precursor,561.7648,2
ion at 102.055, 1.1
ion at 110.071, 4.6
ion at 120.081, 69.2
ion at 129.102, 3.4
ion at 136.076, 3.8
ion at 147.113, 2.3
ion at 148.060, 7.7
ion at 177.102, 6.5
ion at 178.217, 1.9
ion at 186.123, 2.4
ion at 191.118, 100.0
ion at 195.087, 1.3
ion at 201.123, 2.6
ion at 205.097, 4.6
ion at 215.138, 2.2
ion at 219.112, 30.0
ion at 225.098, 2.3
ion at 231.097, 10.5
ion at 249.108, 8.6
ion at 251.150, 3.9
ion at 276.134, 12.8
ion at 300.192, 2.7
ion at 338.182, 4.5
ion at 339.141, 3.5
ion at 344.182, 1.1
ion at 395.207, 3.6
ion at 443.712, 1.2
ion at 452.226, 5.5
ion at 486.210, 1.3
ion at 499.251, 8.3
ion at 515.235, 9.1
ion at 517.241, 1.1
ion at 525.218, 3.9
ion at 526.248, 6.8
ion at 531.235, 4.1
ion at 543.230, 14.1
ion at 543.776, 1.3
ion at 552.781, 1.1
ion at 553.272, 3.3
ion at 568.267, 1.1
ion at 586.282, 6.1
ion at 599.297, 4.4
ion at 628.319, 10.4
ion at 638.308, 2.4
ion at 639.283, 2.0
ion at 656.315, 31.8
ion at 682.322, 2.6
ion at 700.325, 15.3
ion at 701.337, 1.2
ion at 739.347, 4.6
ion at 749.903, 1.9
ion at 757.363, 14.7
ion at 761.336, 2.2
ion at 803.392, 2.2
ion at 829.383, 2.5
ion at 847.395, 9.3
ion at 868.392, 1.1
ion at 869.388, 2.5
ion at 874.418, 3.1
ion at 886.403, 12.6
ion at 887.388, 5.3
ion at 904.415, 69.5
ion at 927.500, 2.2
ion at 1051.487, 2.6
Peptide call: AFGFNSHLTE
Assignment confidence: almost certain, 99%
Runners-up: none
Modifications: none | Molecular formula: C51H71N13O16 | Calculated monoisotopic mass: 1121.5142 Da | Error: +0.8 ppm | Intensity explained: 75% | Backbone bonds with an ion: 9 of 9 | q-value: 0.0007 | Order not fixed by the main ion series: none
Assigned peaks: imm(E) = 102.06 | imm(H) = 110.07 | imm(F) = 120.08 | y1 = 148.06 | internal-FG-CO = 177.10 | a2 = 191.12 | internal-FG = 205.10 | internal-LT = 215.14 | b2 = 219.11 | internal-SH = 225.10 | y2-H2O = 231.10 | y2 = 249.11 | internal-HL = 251.15 | b3 = 276.13 | internal-SHL = 338.18 | internal-NSH = 339.14 | y3-H2O = 344.18 | internal-NSHL = 452.23 | internal-FNSH = 486.21 | y4 = 499.25 | y9-H2O²⁺ = 517.24 | y9²⁺ = 526.25 | y5-H2O = 568.27 | y5 = 586.28 | y6-H2O = 682.32 | y6 = 700.33 | y6 13C = 701.34 | b7 = 761.34 | y7-H2O = 829.38 | y7 = 847.40 | b8 = 874.42 | y8-H2O = 886.40 | y8-NH3 = 887.39 | y8 = 904.42 | y9 = 1051.49

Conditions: Conditions of this sample: run type: standard; material: synthetic tryptic peptide pool. Recorded with HCD fragmentation (instrument: Orbitrap Fusion ETD). Material: synthetic peptides.